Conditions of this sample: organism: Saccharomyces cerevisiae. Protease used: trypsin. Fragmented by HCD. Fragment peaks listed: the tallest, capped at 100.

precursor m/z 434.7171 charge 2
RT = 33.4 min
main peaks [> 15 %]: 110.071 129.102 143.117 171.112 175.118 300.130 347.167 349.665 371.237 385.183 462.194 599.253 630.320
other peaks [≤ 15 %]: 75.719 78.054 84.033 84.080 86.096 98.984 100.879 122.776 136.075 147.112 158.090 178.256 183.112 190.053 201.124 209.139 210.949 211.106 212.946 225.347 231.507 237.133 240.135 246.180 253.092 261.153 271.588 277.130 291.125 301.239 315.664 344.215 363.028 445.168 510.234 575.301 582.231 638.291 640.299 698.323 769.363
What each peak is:
y1+ +R	175.118
y3+ +GD	347.167
y4+ +N[Deamidated]	462.194
y5+ +H	599.253
y5++	300.130
y6+ +V	698.323
y6++	349.665
y7+ +A	769.363
y7++	385.183
b2+ +VA	171.112
y1-NH3+	158.090
y4-NH3+	445.168
y5-NH3+	582.231
y5-H2O++	291.125
a2+	143.117
int(VH-CO)	209.139
int(VH)	237.133
int(HN[Deamidated])	253.092
immonium H	110.071
Peptide call: VAVHN[Deamidated]GDR (98%)
Modifications: deamidation on N5
Formula: C35H57N13O13
Error: -0.3 ppm
Explained intensity: 60%
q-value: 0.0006